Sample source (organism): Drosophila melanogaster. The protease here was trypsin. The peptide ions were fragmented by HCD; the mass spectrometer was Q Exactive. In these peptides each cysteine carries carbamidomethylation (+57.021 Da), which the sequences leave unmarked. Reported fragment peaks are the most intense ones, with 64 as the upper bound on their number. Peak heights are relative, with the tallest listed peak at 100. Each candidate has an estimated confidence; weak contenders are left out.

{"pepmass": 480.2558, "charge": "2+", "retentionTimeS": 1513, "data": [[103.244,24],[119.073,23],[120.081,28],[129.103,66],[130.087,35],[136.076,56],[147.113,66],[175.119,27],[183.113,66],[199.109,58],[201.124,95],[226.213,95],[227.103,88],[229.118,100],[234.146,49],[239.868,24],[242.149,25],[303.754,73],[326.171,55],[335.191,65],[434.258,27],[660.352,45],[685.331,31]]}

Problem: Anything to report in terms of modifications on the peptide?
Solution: Nope.

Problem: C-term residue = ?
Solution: Lysine, written K.

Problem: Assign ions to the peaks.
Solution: y1 +K (147.113), y2 +S (234.146), y3 +T (335.191), y4 +V (434.258), y6 +PE (660.352), b2 +LD (229.118), y1-H2O (129.103), y1-NH3 (130.087), a2 (201.124), internal PEV (326.171)

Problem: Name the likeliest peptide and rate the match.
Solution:
  LDAPEVTSK - 99%

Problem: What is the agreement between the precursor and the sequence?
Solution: The m/z should be 480.2558 in theory, so the error is -0.1 ppm.

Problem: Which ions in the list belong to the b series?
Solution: b2.